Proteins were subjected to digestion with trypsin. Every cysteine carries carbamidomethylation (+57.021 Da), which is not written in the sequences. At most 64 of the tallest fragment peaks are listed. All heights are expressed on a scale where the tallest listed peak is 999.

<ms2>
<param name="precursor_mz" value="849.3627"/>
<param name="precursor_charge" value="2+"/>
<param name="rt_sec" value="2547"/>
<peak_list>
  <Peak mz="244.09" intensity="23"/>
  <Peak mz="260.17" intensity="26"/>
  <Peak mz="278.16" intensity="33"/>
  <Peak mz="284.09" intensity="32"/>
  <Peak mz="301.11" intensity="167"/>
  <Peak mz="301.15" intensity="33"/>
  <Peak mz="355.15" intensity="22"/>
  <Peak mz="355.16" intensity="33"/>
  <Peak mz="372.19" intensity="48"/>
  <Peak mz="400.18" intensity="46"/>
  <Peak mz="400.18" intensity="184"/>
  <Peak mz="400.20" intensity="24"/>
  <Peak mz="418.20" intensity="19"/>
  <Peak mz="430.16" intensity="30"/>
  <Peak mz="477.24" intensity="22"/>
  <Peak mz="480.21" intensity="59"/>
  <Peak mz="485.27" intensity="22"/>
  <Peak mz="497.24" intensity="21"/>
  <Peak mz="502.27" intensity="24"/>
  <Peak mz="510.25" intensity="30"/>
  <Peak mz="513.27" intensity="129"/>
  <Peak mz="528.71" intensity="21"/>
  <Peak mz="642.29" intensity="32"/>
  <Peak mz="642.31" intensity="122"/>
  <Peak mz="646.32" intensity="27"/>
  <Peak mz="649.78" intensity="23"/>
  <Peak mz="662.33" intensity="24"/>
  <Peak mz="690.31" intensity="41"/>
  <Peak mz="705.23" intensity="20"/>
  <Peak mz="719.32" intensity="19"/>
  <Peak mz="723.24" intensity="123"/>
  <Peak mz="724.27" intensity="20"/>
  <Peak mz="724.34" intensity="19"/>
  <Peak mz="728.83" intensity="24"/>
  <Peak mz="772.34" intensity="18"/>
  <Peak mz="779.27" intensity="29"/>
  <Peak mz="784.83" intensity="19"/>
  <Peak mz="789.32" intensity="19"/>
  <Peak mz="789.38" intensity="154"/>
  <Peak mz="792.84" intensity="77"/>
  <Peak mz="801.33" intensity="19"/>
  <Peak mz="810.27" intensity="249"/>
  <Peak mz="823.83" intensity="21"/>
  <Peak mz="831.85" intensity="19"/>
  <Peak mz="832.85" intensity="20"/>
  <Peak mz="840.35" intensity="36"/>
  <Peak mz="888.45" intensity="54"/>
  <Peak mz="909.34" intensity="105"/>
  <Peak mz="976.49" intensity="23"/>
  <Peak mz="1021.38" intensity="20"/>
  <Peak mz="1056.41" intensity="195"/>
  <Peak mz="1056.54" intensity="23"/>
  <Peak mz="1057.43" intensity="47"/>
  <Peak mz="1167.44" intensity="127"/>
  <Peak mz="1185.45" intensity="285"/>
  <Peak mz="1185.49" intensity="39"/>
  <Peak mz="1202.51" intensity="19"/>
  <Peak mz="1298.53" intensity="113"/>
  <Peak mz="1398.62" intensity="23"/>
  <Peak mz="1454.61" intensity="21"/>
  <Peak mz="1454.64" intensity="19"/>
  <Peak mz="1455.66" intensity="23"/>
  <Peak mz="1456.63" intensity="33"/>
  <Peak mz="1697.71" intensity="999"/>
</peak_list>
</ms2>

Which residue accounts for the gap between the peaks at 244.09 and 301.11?
The difference is 57.02, which corresponds to glycine (G), residue mass 57.02.

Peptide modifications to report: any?
Yes - phosphorylation on Y10.

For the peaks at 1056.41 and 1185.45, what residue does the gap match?
For a gap of 129.04, the match is glutamate (E), with residue mass 129.04.

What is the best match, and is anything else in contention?
1. NEGVIEFVSY[+79.9663]SDMK, confident, 99%

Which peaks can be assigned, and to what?
p: 1697.71
y9: 1185.45
y6: 810.27
y8: 1056.41
b4: 400.18
b3: 301.11
b7: 789.38
b5: 513.27
y9-H2O: 1167.44
y5: 723.24
b6: 642.31
y10: 1298.53
y7: 909.34
y4: 480.21
b8: 888.45
y11-H2O++: 690.31
p-H2O++: 840.35
y2: 278.16
b3-NH3: 284.09
y10++: 649.78
b2: 244.09
a5: 485.27
y8++: 528.71
y5-H2O: 705.23
y12: 1454.64

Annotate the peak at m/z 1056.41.
The annotation at m/z 1056.41 is y8, which stands for the last 8 residues (FVSYSDMK), charge 1+.